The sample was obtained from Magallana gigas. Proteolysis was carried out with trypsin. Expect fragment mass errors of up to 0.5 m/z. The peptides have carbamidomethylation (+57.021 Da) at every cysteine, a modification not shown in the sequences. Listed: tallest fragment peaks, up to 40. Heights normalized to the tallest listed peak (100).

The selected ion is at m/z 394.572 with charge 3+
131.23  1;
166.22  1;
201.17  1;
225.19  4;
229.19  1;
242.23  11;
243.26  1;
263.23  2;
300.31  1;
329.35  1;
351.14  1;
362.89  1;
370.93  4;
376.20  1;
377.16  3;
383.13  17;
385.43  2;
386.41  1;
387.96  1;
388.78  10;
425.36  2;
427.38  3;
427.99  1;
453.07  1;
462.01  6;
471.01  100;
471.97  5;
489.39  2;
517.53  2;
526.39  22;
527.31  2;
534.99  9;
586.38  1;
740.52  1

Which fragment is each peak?
427.38: y(7)(2+) | 471.01: y(8)(2+) | 534.99: y(9)(2+) | 242.23: b(2) | 462.01: y(8)-H2O(2+) | 225.19: b(2)-NH3 | 263.23: b(5)-H2O(2+) | 388.78: p-H2O(3+)

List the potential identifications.
1. LQSLTTLHLR 0.99

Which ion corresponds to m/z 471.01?
m/z 471.01: y(8)(2+), the last 8 residues (SLTTLHLR), charge 2+.